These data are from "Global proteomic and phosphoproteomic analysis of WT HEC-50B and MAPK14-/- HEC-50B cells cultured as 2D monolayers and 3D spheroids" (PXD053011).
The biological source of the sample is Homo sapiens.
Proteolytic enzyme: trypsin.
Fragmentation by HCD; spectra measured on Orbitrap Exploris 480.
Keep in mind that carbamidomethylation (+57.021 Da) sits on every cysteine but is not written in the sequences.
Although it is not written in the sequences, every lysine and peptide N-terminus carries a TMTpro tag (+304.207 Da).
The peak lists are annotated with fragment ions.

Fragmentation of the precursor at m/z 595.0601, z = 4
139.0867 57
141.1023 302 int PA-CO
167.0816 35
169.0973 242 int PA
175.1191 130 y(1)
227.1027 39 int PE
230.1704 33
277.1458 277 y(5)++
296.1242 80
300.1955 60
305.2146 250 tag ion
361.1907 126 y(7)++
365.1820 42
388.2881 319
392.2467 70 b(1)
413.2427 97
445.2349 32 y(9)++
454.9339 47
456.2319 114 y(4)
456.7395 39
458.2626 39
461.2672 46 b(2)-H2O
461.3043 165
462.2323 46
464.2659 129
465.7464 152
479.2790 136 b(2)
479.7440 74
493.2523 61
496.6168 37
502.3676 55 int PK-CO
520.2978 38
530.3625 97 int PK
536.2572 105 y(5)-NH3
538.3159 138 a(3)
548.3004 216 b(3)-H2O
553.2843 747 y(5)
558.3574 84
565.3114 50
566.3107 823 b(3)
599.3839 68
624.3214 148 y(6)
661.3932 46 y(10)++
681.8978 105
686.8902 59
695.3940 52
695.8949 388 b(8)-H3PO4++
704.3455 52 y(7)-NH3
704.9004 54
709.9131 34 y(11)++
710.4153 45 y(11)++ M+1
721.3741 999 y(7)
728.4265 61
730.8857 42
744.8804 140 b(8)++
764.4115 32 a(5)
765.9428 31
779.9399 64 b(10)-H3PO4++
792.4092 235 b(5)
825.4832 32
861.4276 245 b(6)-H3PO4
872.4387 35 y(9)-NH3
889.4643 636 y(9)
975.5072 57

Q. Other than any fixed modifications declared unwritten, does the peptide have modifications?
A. Yes, as follows: phosphorylation on S6.

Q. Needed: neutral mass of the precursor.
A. The expression (m/z − 1.00728) × 4 evaluates to 2376.211 Da.

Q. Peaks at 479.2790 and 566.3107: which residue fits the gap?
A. For a gap of 87.0317, the match is serine (S), with residue mass 87.0320.

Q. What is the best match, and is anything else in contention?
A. SSSPES(ph)PKPAPAPGSHR (prob. 98%)

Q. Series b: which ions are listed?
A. b1, b2, b3, b5 and b8.